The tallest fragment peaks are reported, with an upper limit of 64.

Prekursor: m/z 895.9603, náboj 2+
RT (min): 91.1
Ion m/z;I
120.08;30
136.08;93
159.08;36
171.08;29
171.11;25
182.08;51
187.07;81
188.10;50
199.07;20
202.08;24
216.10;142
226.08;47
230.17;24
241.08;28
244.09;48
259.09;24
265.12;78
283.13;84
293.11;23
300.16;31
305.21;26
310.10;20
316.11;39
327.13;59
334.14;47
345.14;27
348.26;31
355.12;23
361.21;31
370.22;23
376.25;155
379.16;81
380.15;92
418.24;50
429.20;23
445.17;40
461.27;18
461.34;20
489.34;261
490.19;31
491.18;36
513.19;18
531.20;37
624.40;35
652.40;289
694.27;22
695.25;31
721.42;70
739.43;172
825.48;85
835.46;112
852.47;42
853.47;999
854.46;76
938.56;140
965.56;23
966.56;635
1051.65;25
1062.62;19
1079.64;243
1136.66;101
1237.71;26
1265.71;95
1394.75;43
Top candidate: [+304.2071]-ALYSNILGEENTY
Match confidence: almost certain, 99%
Next best: none close
Monoisotopic mass: 1789.9059 Da; Matched intensity: 88%; Source protein: Solute carrier family 25 member 3 (Slc25a3, P16036); Location: 140-152; Species: Rattus norvegicus; Residues the ladder does not order: none
Peaks accounted for: 182.08 [y1], 283.13 [y2], 376.25 [b1], 489.34 [b2], 652.40 [b3], 739.43 [b4], 853.47 [b5], 966.56 [b6], 1079.64 [b7], 1136.66 [b8], 1265.71 [b9], 1394.75 [b10], 265.12 [y2-H2O], 379.16 [y3-H2O], 380.15 [y3-NH3], 694.27 [y6-H2O], 695.25 [y6-NH3], 721.42 [b4-H2O], 835.46 [b5-H2O], 1062.62 [b7-NH3], 348.26 [a1], 461.34 [a2], 624.40 [a3], 825.48 [a5], 938.56 [a6], 1051.65 [a7], 1237.71 [a9], 159.08 [internal GE-CO], 171.11 [internal LG], 187.07 [internal GE], 188.10 [internal NT-CO], 202.08 [internal SN], 216.10 [internal NT], 226.08 [internal EN-H2O], 241.08 [internal EE-H2O], 244.09 [internal EN], 259.09 [internal EE], 300.16 [internal LGE], 316.11 [internal GEE], 327.13 [internal ENT-H2O], 345.14 [internal ENT], 429.20 [internal LGEE], 136.08 [imm. Y], 305.21 [intact tag]

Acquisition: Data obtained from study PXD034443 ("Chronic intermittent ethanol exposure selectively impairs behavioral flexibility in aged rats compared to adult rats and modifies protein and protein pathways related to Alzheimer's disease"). Species of origin: Rattus norvegicus. The sample: material: hippocampus; time: young adult (8 weeks old at start); tmt mix: ethanol gavage and water gavage rats; fraction: 24. The proteins were cleaved with trypsin. Tandem mass spectra were obtained on Q Exactive HF.